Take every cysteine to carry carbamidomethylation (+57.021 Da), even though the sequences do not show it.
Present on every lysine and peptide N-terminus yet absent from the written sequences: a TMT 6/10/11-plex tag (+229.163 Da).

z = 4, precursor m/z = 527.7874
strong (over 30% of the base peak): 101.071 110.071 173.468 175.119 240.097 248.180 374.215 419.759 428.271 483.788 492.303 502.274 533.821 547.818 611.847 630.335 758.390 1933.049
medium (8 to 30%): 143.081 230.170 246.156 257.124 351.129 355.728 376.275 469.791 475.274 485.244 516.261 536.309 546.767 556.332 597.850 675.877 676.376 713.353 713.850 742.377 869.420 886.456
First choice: RPVQQQQQQQQQQAR
Confidence in the match: high
Next best: none found
Formula: C83[13C]4H147N32[15N]O28; Error: +0.3 ppm; Share of listed intensity explained: 49%; Bond coverage: 11 of 14; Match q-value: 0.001
Peak labels:
ion	m/z
y1	175.119
y2	246.156
y3	374.215
y4	502.274
y5	630.335
y6	758.390
y7	886.456
b4++	355.728
b5++	419.759
b6++	483.788
b7++	547.818
b8++	611.847
b9++	675.877
y4-NH3	485.244
y7-NH3	869.420
b6-NH3++	475.274
internal QQ	257.124
imm(Q)	101.071
whole tag	230.170
b9++ M+1	676.376

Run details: Sampled organism(s): Thermochaetoides thermophila. The sample: strain: CGMCC 3.17990; material: mycelium; medium: CCM medium; time: 3 days growth; temperature: 30, 50 and 55 °C mixed in one TMT set; fraction: 1. Digestion: trypsin. Fragment spectra were generated by HCD and measured on Q Exactive Plus.